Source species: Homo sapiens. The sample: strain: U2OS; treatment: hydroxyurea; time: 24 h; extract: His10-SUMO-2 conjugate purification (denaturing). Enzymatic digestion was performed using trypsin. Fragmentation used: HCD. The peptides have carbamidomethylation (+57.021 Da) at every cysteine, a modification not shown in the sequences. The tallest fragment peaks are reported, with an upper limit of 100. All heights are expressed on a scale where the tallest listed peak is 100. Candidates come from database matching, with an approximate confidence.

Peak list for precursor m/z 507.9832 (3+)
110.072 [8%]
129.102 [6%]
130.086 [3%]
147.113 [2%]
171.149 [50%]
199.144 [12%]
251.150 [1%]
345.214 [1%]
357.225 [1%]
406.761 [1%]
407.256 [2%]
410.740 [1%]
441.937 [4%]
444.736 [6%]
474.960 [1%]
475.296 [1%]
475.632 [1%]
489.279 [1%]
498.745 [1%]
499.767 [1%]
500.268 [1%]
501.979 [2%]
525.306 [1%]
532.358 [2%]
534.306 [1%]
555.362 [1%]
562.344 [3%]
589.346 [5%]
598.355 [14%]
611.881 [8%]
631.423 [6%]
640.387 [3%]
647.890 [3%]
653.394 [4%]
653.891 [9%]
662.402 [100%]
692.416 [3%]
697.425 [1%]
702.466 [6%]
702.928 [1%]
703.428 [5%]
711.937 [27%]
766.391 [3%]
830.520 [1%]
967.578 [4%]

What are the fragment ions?
662.402 is y11 2+, 171.149 is a2, 711.937 is y12 2+, 199.144 is b2, 653.891 is y11-NH3 2+, 110.072 is H immonium, 611.881 is y10 2+, 631.423 is y5, 129.102 is y1-H2O, 702.466 is y6, 703.428 is y12-NH3 2+, 653.394 is y11-H2O 2+, 441.937 is y11 3+, 967.578 is y8, 562.344 is y9 2+, 130.086 is y1-NH3, 692.416 is b6, 532.358 is y4, 407.256 is y7-NH3 2+, 501.979 is p-H2O 3+, 147.113 is y1, 702.928 is y12-H2O 2+, 410.740 is b7 2+, 357.225 is internal-TVR, 555.362 is b5, 830.520 is y7, 475.632 is y12 3+ M+2, 475.296 is y12 3+ M+1, 474.960 is y12 3+, 406.761 is y7-H2O 2+

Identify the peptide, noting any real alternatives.
VVTVRHQAVTRKK, probability 0.99